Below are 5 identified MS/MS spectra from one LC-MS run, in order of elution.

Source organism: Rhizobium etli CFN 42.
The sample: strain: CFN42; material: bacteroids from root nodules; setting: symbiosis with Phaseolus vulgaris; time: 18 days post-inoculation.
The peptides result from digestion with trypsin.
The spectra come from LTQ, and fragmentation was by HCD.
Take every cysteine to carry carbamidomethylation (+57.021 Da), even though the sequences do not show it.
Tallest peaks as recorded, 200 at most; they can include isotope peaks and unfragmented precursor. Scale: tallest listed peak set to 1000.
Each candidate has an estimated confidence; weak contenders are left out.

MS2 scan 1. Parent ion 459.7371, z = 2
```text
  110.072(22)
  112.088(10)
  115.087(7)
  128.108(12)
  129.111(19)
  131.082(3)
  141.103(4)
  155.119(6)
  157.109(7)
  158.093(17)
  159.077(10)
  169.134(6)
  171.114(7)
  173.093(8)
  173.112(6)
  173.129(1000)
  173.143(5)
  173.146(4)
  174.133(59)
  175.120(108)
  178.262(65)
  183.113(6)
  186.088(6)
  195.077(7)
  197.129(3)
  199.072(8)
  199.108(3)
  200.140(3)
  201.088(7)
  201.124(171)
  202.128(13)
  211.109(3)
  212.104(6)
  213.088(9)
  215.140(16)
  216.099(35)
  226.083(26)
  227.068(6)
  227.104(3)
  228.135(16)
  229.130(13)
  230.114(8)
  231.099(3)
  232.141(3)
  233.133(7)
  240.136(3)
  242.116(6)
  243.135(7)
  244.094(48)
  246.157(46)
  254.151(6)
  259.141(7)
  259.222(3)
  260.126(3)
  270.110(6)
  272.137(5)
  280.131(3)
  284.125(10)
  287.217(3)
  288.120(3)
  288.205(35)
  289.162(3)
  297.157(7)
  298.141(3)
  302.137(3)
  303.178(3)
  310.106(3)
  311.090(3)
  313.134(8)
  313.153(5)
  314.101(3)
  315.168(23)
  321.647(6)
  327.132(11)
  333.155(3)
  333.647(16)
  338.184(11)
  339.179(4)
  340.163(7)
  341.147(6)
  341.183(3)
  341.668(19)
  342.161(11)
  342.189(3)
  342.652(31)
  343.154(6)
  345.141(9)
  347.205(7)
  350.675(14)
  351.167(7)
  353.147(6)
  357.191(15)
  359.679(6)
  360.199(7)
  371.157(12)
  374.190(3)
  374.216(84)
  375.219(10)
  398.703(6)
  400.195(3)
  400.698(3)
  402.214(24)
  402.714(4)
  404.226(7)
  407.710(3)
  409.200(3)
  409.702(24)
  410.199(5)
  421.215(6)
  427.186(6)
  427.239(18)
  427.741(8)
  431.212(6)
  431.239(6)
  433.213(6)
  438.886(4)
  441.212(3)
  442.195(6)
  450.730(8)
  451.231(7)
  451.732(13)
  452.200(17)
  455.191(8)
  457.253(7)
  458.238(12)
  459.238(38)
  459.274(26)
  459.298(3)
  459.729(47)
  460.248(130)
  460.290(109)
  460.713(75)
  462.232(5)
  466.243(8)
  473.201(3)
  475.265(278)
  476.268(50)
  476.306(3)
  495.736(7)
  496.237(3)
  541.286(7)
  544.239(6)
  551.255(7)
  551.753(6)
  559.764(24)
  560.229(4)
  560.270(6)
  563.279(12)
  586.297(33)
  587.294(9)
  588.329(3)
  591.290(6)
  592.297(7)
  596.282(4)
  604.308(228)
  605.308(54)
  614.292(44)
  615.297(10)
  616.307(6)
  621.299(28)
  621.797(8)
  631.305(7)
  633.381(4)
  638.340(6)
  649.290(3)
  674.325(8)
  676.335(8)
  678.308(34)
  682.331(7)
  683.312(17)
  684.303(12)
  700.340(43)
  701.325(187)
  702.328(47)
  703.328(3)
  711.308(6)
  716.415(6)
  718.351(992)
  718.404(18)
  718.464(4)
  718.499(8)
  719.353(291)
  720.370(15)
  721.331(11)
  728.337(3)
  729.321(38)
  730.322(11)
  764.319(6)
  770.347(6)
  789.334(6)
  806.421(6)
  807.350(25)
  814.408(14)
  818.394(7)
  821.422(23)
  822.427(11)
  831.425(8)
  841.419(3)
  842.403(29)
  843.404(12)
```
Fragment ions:
175.12  y1
246.16  y2
374.22  y3
475.27  y4
604.31  y5
718.35  y6
359.68  y6(2+)
201.12  b2
315.17  b3
157.11  y1-H2O
158.09  y1-NH3
229.13  y2-NH3
357.19  y3-NH3
457.25  y4-H2O
586.30  y5-H2O
700.34  y6-H2O
701.33  y6-NH3
350.68  y6-H2O(2+)
351.17  y6-NH3(2+)
814.41  y7-NH3
407.71  y7-NH3(2+)
183.11  b2-H2O
297.16  b3-H2O
298.14  b3-NH3
427.19  b4-NH3
173.13  a2
450.73  prec-H2O(2+)
200.14  internal-LN-CO
212.10  internal-TQ-H2O
213.09  internal-ET-H2O
216.10  internal-NE-CO
226.08  internal-NE-H2O
228.14  internal-LN
230.11  internal-TQ
231.10  internal-ET
244.09  internal-NE
327.13  internal-NET-H2O
345.14  internal-NET
473.20  internal-NETQ
112.09  imm(R-NH3)
174.13  a2+i
202.13  b2+i
375.22  y3+i
451.23  prec-H2O(2+)+i
476.27  y4+i
587.29  y5-H2O+i
605.31  y5+i
702.33  y6-NH3+i
703.33  y6-NH3+2i
Leading candidate: SLNETQAR
Confidence: 0.99
Modifications: none; Cleavages seen: 6 of 7

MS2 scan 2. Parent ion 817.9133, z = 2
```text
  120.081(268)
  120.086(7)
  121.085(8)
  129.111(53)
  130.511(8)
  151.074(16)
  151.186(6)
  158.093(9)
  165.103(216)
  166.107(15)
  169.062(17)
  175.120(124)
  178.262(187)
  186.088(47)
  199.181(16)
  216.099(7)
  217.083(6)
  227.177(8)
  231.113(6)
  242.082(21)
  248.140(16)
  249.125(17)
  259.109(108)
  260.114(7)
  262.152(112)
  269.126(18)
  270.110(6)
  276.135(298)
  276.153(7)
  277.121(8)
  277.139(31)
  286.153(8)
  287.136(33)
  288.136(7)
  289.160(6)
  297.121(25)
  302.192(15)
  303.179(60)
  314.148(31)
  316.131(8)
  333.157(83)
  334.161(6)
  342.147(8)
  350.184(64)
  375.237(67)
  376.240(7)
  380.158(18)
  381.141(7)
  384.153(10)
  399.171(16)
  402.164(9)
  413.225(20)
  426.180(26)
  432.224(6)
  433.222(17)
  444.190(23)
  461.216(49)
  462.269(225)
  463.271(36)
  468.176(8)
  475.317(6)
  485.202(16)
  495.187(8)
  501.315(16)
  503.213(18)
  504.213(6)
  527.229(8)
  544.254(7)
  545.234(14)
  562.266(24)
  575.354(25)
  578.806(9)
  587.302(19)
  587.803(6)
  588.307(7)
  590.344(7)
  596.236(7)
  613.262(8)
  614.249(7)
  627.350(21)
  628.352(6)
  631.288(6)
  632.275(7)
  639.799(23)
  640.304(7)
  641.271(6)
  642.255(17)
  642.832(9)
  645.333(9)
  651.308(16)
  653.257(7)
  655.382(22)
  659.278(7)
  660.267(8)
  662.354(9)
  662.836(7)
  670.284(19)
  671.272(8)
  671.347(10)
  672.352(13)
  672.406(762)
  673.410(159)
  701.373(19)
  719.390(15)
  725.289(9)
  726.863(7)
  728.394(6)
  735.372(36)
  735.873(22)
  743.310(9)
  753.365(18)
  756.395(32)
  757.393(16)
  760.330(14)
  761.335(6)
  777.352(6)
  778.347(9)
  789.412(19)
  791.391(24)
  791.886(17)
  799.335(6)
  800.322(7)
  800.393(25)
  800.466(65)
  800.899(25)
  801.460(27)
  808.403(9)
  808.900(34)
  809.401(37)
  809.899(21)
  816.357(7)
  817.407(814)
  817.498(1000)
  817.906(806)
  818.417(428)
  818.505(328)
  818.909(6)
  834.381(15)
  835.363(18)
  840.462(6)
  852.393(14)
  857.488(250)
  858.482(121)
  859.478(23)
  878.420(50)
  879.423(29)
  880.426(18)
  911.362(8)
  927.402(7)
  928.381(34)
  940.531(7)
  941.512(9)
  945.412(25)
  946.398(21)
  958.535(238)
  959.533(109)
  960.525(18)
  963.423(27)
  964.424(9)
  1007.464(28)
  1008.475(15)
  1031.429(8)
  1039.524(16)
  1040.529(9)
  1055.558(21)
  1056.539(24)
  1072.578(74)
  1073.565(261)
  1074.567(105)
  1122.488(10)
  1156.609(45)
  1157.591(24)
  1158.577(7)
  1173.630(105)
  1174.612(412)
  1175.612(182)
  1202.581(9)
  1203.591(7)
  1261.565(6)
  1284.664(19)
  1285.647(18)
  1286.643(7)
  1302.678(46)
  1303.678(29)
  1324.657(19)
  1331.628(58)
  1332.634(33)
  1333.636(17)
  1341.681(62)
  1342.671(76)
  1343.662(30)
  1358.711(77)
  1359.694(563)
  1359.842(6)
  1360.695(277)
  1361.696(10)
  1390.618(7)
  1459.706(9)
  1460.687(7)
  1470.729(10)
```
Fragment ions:
175.12  y1
262.15  y2
375.24  y3
462.27  y4
575.35  y5
672.41  y6
800.47  y7
857.49  y8
958.54  y9
1073.57  y10
1174.61  y11
1302.68  y12
1359.69  y13
276.14  b2
333.16  b3
461.22  b4
562.27  b5
778.35  b7
835.36  b8
963.42  b9
158.09  y1-NH3
655.38  y6-NH3
840.46  y8-NH3
940.53  y9-H2O
941.51  y9-NH3
1055.56  y10-H2O
1056.54  y10-NH3
1156.61  y11-H2O
1157.59  y11-NH3
578.81  y11-H2O(2+)
1284.66  y12-H2O
1285.65  y12-NH3
642.83  y12-H2O(2+)
1341.68  y13-H2O
1342.67  y13-NH3
671.35  y13-H2O(2+)
1470.73  y14-NH3
735.37  y14-H2O(2+)
259.11  b2-NH3
316.13  b3-NH3
444.19  b4-NH3
544.25  b5-H2O
545.23  b5-NH3
659.28  b6-H2O
660.27  b6-NH3
760.33  b7-H2O
945.41  b9-H2O
946.40  b9-NH3
248.14  a2
433.22  a4
809.40  prec-NH3(2+)
186.09  internal-QG
217.08  internal-TN[+0.9840]
269.13  internal-GQT-H2O
287.14  internal-GQT
314.15  internal-QGQ
402.16  internal-GQTN[+0.9840]
120.08  imm(F)
121.09  imm(F)+i
260.11  b2-NH3+i
277.14  b2+i
334.16  b3+i
376.24  y3+i
463.27  y4+i
673.41  y6+i
735.87  y14-H2O(2+)+i
761.34  b7-H2O+i
809.90  prec-NH3(2+)+i
959.53  y9+i
964.42  b9+i
1074.57  y10+i
1175.61  y11+i
1286.64  y12-NH3+i
1303.68  y12+i
1360.70  y13+i
1361.70  y13+2i
Leading candidate: FQGQTN[+0.9840]TGQPISLSR
Confidence: 0.99
Modifications: deamidation on N6; Cleavages seen: 13 of 14

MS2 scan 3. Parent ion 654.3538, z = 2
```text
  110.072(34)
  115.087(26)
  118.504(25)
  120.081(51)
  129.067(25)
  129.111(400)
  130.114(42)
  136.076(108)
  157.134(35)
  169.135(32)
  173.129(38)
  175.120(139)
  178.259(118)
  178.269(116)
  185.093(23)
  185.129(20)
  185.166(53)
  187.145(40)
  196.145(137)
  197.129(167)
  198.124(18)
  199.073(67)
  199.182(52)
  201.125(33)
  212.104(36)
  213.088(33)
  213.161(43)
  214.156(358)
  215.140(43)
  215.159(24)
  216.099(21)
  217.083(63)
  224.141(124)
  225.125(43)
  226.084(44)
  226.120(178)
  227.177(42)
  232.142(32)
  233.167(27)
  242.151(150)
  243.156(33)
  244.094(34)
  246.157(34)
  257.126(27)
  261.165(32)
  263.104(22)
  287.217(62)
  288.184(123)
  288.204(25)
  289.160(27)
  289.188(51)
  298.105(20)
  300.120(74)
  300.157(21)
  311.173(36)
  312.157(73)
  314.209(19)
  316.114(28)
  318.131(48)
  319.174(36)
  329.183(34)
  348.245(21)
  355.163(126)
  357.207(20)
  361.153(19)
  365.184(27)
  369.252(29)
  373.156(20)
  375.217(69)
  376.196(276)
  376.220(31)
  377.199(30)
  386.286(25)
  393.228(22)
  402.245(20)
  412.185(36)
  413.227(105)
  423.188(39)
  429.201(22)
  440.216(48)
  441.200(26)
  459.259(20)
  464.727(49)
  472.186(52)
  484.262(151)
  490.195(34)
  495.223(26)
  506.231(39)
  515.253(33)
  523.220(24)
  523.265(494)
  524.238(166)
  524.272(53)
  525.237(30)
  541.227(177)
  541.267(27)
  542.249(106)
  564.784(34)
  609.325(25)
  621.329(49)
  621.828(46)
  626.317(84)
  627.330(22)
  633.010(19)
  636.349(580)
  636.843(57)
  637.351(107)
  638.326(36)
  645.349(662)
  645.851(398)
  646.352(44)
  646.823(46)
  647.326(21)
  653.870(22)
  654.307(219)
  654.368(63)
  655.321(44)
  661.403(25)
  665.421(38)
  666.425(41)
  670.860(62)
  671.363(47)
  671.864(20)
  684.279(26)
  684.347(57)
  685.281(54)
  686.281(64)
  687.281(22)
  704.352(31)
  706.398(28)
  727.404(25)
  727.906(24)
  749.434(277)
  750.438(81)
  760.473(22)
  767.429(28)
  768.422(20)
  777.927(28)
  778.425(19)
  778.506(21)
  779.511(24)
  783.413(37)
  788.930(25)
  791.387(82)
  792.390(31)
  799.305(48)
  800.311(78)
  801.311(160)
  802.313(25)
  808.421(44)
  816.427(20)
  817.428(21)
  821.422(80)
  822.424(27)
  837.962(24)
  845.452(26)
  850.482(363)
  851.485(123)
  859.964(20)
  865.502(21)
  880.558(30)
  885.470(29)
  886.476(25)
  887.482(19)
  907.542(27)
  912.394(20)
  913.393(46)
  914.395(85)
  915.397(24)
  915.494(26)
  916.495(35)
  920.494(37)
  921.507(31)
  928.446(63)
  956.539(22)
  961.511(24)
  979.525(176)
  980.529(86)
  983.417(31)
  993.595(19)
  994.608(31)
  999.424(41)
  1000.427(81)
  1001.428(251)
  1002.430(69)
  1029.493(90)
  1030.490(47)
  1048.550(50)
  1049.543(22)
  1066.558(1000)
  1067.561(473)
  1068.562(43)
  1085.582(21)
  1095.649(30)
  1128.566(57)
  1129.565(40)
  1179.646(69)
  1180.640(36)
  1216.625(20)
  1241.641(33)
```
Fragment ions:
175.12  y1
232.14  y2
319.17  y3
376.20  y4
523.27  y5
636.35  y6
749.43  y7
375.22  y7(2+)
850.48  y8
979.53  y9
1066.56  y10
1179.65  y11
242.15  b2
329.18  b3
961.51  y9-H2O
1048.55  y10-H2O
224.14  b2-H2O
225.13  b2-NH3
311.17  b3-H2O
312.16  b3-NH3
440.22  b4-H2O
441.20  b4-NH3
541.27  b5-H2O
542.25  b5-NH3
767.43  b7-H2O
768.42  b7-NH3
915.49  b8-NH3
214.16  a2
645.35  prec-H2O(2+)
173.13  internal-LS-CO
187.15  internal-TL-CO
197.13  internal-TL-H2O
199.07  internal-SE-H2O
199.18  internal-LL-CO
201.13  internal-LS
215.14  internal-TL
217.08  internal-SE
227.18  internal-LL
300.12  internal-SET-H2O
318.13  internal-SET
120.08  imm(F)
215.16  a2+i
243.16  b2+i
377.20  y4+i
524.27  y5+i
637.35  y6+i
645.85  prec-H2O(2+)+i
646.35  prec-H2O(2+)+2i
750.44  y7+i
851.49  y8+i
980.53  y9+i
1067.56  y10+i
1068.56  y10+2i
1180.64  y11+i
Leading candidate: QLSETLLFGSGR
Confidence: 0.99
Modifications: none; Cleavages seen: 11 of 11

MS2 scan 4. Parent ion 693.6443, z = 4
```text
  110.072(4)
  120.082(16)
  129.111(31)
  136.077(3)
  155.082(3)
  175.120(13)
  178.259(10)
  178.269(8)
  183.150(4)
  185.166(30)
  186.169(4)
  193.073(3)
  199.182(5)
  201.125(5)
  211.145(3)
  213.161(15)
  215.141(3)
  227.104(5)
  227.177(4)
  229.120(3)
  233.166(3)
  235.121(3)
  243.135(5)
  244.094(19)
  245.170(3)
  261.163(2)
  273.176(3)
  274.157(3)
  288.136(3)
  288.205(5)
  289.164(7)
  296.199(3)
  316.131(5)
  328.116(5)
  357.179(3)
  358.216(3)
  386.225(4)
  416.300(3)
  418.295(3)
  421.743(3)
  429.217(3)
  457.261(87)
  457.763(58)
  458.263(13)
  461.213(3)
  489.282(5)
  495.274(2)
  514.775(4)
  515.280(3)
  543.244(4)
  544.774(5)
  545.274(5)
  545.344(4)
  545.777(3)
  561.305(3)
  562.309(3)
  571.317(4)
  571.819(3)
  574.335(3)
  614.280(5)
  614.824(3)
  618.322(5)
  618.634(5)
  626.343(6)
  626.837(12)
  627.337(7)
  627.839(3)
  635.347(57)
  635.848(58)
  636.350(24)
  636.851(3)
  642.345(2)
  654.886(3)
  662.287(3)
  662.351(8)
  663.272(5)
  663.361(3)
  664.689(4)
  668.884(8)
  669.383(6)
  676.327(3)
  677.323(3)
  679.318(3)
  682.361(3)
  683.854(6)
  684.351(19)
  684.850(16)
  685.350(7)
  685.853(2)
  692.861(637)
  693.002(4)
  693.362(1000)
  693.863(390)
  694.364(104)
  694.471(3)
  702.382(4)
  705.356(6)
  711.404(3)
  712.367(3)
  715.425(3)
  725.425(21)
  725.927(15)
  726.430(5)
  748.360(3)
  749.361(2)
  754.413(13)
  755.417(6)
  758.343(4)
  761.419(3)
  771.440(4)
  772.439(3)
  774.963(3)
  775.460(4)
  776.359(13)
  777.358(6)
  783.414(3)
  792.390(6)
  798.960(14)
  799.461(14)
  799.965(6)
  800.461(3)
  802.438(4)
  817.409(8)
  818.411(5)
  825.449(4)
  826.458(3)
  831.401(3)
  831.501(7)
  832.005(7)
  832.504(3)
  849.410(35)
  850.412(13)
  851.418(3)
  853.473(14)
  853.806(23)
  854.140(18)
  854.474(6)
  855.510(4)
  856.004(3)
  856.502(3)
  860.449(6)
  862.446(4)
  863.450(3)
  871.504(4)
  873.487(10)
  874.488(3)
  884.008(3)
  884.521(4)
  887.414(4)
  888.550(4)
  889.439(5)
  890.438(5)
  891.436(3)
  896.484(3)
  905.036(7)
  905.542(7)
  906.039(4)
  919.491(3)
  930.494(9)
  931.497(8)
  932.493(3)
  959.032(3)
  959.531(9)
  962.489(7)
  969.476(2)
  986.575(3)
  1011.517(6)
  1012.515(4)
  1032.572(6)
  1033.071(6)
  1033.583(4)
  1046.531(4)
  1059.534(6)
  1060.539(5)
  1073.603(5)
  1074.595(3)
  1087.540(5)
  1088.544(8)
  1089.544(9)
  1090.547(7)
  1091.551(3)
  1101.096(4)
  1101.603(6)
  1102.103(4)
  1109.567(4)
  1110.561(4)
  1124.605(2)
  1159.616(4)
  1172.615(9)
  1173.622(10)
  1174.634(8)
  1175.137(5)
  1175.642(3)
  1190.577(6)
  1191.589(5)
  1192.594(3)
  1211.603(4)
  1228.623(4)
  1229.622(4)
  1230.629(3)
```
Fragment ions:
175.12  y1
489.28  y4
618.32  y5
705.36  y6
792.39  y7
849.41  y8
962.49  y9
1109.57  y10
959.03  y18(2+)
1032.57  y19(2+)
1101.10  y20(2+)
853.47  y23(3+)
213.16  b2
774.96  b14(2+)
831.50  b15(2+)
905.04  b16(2+)
358.22  y3-NH3
831.40  y8-H2O
185.17  a2
495.27  internal-PIFH
642.35  internal-PIFHF
110.07  imm(H)
120.08  imm(F)
186.17  a2+i
775.46  b14(2+)+i
832.01  b15(2+)+i
832.50  b15(2+)+2i
850.41  y8+i
851.42  y8+2i
853.81  y23(3+)+i
854.14  y23(3+)+2i
854.47  y23(3+)+3i
905.54  b16(2+)+i
906.04  b16(2+)+2i
959.53  y18(2+)+i
1033.07  y19(2+)+i
1101.60  y20(2+)+i
1102.10  y20(2+)+2i
1110.56  y10+i
Leading candidate: VIPIFHFALRPSGILFLGSSENVTR selected as M+1
Confidence: 0.99
Modifications: none; Cleavages seen: 13 of 24

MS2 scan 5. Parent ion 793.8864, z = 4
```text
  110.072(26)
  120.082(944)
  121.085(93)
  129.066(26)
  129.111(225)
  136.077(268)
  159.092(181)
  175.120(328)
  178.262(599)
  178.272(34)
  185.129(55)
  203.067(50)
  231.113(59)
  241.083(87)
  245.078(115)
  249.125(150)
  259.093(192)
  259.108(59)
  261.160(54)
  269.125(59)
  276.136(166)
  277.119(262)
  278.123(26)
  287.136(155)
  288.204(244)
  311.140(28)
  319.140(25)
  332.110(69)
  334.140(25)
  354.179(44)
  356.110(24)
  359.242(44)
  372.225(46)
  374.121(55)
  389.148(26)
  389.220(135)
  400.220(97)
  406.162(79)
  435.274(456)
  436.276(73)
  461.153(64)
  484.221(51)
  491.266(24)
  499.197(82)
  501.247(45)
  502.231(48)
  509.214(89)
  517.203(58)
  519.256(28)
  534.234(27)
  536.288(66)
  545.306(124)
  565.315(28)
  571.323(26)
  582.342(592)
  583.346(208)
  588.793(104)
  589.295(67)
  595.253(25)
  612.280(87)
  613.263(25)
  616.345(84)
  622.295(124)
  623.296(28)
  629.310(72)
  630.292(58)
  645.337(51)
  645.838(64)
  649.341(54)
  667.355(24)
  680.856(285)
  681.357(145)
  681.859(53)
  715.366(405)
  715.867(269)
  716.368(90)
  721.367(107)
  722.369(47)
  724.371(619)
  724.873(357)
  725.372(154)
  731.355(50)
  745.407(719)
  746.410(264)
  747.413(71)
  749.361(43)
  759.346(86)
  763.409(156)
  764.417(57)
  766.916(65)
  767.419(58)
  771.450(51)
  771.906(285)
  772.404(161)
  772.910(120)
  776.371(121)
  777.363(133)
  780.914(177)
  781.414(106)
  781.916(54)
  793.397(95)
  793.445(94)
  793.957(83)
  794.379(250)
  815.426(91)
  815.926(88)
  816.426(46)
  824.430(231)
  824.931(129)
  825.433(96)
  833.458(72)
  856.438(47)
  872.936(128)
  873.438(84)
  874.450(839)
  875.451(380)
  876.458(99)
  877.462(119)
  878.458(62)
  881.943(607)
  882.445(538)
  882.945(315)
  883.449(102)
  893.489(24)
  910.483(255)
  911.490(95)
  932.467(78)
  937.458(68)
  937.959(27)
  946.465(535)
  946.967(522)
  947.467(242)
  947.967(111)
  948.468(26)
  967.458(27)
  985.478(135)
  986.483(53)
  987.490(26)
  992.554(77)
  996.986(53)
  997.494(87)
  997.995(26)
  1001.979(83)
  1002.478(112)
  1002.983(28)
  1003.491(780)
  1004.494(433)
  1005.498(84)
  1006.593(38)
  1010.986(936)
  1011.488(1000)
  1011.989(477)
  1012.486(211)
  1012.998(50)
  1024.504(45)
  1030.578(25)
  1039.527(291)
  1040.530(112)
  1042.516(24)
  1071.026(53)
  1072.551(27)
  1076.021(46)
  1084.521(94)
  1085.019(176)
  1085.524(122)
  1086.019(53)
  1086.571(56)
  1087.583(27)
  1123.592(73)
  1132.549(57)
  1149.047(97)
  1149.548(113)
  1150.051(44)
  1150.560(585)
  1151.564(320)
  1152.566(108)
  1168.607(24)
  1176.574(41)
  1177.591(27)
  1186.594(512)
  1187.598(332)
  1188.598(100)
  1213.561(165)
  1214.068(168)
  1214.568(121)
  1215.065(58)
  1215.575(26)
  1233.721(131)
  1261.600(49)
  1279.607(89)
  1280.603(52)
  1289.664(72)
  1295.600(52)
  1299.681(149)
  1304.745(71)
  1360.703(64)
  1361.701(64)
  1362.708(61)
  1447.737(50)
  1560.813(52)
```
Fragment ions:
175.12  y1
288.20  y2
435.27  y3
582.34  y4
745.41  y5
874.45  y6
1003.49  y7
1150.56  y8
1279.61  y9
129.07  b2
509.21  b6
622.30  b7
721.37  b8
877.46  b9
1176.57  b12
588.79  b12(2+)
1289.66  b13
645.34  b13(2+)
1360.70  b14
680.86  b14(2+)
1447.74  b15
724.37  b15(2+)
1560.81  b16
780.91  b16(2+)
824.43  b17(2+)
881.94  b18(2+)
946.47  b19(2+)
1010.99  b20(2+)
1084.52  b21(2+)
1149.05  b22(2+)
1213.56  b23(2+)
565.32  y4-NH3
856.44  y6-H2O
985.48  y7-H2O
1132.55  y8-H2O
1261.60  y9-H2O
715.37  b15-H2O(2+)
771.91  b16-H2O(2+)
815.43  b17-H2O(2+)
872.94  b18-H2O(2+)
937.46  b19-H2O(2+)
1001.98  b20-H2O(2+)
1002.48  b20-NH3(2+)
185.13  internal-IA
203.07  internal-SD
241.08  internal-EE-H2O
245.08  internal-DE
249.13  internal-EF-CO
259.09  internal-EE
259.11  internal-EF-H2O
261.16  internal-FL
277.12  internal-EF
311.14  internal-YF
332.11  internal-SDE
356.11  internal-DEE-H2O
374.12  internal-DEE
406.16  internal-EEF
461.15  internal-SDEE
110.07  imm(H)
120.08  imm(F)
136.08  imm(Y)
121.09  imm(F)+i
278.12  internal-EF+i
436.28  y3+i
583.35  y4+i
589.30  b12(2+)+i
623.30  b7+i
645.84  b13(2+)+i
681.36  b14(2+)+i
681.86  b14(2+)+2i
715.87  b15-H2O(2+)+i
716.37  b15-H2O(2+)+2i
722.37  b8+i
724.87  b15(2+)+i
725.37  b15(2+)+2i
746.41  y5+i
747.41  y5+2i
772.40  b16-H2O(2+)+i
772.91  b16-H2O(2+)+2i
781.41  b16(2+)+i
781.92  b16(2+)+2i
815.93  b17-H2O(2+)+i
816.43  b17-H2O(2+)+2i
824.93  b17(2+)+i
825.43  b17(2+)+2i
873.44  b18-H2O(2+)+i
875.45  y6+i
876.46  y6+2i
878.46  b9+i
882.45  b18(2+)+i
882.95  b18(2+)+2i
883.45  b18(2+)+3i
937.96  b19-H2O(2+)+i
946.97  b19(2+)+i
947.47  b19(2+)+2i
947.97  b19(2+)+3i
986.48  y7-H2O+i
987.49  y7-H2O+2i
1002.98  b20-NH3(2+)+i
1004.49  y7+i
1005.50  y7+2i
1011.49  b20(2+)+i
1011.99  b20(2+)+2i
1012.49  b20(2+)+3i
1085.02  b21(2+)+i
1085.52  b21(2+)+2i
1086.02  b21(2+)+3i
1149.55  b22(2+)+i
1150.05  b22(2+)+2i
1151.56  y8+i
1152.57  y8+2i
1214.07  b23(2+)+i
1214.57  b23(2+)+2i
1215.07  b23(2+)+3i
1280.60  y9+i
1361.70  b14+i
1362.71  b14+2i
Leading candidate: GAGDAHIVRPSDIASISDEEFEEYFFLR selected as M+2
Confidence: 0.99
Modifications: none; Cleavages seen: 21 of 27